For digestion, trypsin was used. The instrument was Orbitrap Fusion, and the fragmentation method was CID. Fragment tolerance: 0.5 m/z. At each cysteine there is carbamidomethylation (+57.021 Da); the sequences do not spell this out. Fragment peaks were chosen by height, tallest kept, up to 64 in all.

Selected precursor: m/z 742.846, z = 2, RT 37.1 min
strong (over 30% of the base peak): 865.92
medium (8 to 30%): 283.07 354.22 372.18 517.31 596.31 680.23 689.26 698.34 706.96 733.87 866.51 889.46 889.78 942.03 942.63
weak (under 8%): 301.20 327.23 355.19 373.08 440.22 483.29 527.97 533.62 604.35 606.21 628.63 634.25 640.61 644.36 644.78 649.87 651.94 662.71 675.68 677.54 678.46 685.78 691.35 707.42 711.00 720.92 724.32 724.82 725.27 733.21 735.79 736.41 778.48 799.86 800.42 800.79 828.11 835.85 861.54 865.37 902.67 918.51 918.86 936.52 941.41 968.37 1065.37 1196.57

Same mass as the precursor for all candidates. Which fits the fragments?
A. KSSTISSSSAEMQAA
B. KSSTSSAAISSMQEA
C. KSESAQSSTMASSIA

A
Matched b and y ion counts: 13 for A, 3 for B and 2 for C.

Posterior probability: 99%
Assigned peaks: 517.31: b5, 604.35: b6, 689.26: y7-18, 691.35: b7, 698.34: b14(2+), 707.42: y7, 733.87: prec-18(2+), 778.48: b8, 865.37: b9, 918.51: b10-18, 936.52: b10, 968.37: y10, 1065.37: b11, 1196.57: b12